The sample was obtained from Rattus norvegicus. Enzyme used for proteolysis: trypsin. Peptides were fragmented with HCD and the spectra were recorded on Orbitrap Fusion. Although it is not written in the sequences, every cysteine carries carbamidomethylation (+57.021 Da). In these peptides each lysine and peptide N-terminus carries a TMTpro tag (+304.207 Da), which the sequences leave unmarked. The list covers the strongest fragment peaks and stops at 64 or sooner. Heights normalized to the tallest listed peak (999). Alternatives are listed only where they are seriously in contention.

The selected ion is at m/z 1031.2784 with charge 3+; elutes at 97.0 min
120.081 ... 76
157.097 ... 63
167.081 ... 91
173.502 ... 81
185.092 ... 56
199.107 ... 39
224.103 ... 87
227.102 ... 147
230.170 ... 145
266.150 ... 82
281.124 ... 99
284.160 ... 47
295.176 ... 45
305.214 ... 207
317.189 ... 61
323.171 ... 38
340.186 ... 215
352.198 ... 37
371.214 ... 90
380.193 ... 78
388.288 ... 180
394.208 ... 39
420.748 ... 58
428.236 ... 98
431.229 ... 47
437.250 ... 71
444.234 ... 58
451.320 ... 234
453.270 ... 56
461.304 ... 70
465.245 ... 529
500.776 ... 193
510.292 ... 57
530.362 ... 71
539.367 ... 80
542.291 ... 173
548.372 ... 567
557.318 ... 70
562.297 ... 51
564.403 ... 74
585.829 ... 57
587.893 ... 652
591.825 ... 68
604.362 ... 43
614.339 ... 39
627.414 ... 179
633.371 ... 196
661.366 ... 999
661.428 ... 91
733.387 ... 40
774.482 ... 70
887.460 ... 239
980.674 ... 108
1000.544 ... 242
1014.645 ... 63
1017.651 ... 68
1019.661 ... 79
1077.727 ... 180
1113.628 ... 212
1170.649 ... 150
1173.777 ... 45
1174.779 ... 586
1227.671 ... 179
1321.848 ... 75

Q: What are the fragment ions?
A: F immonium (120.08), int(PS-CO) (157.10), int(PS-H2O) (167.08), int(PS) (185.09), int(PE-CO) (199.11), int(PE) (227.10), int(PSV-H2O) (266.15), int(PSV) (284.16), tag ion (305.21), int(PEL) (340.19), int(PSVF) (431.23), a1 (437.25), y1 (451.32), int(PELL) (453.27), b1 (465.25), int(PELLG) (510.29), y2-H2O (530.36), y4++ (539.37), y2 (548.37), b2 (562.30), y5++ (587.89), int(PPK) (627.41), a3 (633.37), b3 (661.37), y6++ (661.43), int(FPPK) (774.48), b5 (887.46), y3 (980.67), b6 (1000.54), y4 (1077.73), b7 (1113.63), b8 (1170.65), y5 (1174.78), b9 (1227.67), y6 (1321.85)

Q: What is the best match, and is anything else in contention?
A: CPVPELLGGPSVFIFPPKPK
Assignment confidence: confident, 99%
Close rivals: nothing close

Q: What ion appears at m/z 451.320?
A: What appears at m/z 451.320 is y1, namely the last residue (K), charge 1+.

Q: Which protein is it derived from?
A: Ig gamma-2B chain C region (Igh-1a, P20761), residues 115 to 134; the same sequence is also encoded elsewhere (other genes: 1).